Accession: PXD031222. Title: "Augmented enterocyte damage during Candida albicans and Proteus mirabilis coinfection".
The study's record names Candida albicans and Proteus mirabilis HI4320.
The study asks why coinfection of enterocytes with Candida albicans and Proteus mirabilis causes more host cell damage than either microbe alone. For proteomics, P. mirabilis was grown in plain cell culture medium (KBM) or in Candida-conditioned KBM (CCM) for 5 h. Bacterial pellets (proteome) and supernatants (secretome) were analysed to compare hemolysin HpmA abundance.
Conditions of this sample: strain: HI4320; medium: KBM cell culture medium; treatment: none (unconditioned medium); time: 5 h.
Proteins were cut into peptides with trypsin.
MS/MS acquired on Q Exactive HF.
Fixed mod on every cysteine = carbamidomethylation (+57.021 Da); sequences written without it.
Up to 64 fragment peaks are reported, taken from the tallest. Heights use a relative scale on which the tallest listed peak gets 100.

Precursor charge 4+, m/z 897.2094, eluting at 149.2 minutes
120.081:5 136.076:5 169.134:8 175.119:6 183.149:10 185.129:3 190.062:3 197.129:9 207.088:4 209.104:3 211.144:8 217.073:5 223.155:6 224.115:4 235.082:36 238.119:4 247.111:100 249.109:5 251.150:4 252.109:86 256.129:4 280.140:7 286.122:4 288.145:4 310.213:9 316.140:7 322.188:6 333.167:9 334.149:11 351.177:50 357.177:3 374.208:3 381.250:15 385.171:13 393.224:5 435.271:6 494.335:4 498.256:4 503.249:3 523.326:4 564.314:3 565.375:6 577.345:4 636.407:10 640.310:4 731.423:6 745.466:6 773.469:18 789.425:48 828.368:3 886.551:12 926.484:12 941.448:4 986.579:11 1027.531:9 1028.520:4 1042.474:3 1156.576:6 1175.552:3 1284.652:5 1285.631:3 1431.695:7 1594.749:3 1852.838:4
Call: NHVPVLAIAAHIPSAEIGSNYFQETHPQELFR - 0.99
Precursor mass error: -2.2 ppm
Share of listed intensity explained: 67%
From protein: Pyruvate dehydrogenase [ubiquinone] (poxB, B4F191)
Residues: 92-123
Taxon: Proteus mirabilis
Order taken from the database: N1-H2, P4-A7, I8-A10, H11-I12, P13-Y21, F22-Q23, P27-Q28
Explained peaks:
120.081 5 F immonium
136.076 5 Y immonium
169.134 8 VP-CO internal
175.119 6 y1
183.149 10 IP-CO internal
185.129 3 LA internal
190.062 3 unknown
197.129 9 VP internal
207.088 4 unknown
209.104 3 AH internal
211.144 8 IP internal
217.073 5 unknown
223.155 6 HI-CO internal
224.115 4 a2
235.082 36 b2-NH3
238.119 4 PSA-H2O internal
247.111 100 unknown
249.109 5 unknown
251.150 4 HI internal
252.109 86 b2
256.129 4 PSA internal
280.140 7 AAH internal
286.122 4 unknown
288.145 4 unknown
310.213 9 PVL internal
316.140 7 unknown
322.188 6 y2
333.167 9 b3-H2O
334.149 11 b3-NH3
351.177 50 b3
357.177 3 unknown
374.208 3 unknown
381.250 15 PVLA internal
385.171 13 PSAE internal
393.224 5 IAAH internal
435.271 6 y3
494.335 4 PVLAI internal
498.256 4 PSAEI internal
503.249 3 unknown
523.326 4 unknown
564.314 3 y4
565.375 6 PVLAIA internal
577.345 4 unknown
636.407 10 unknown
640.310 4 unknown
731.423 6 b7
745.466 6 unknown
773.469 18 unknown
789.425 48 y6
828.368 3 unknown
886.551 12 unknown
926.484 12 y7
941.448 4 unknown
986.579 11 b10
1027.531 9 y8
1028.520 4 unknown
1042.474 3 unknown
1156.576 6 y9
1175.552 3 y20 2+
1284.652 5 unknown
1285.631 3 unknown
1431.695 7 y11
1594.749 3 unknown
1852.838 4 unknown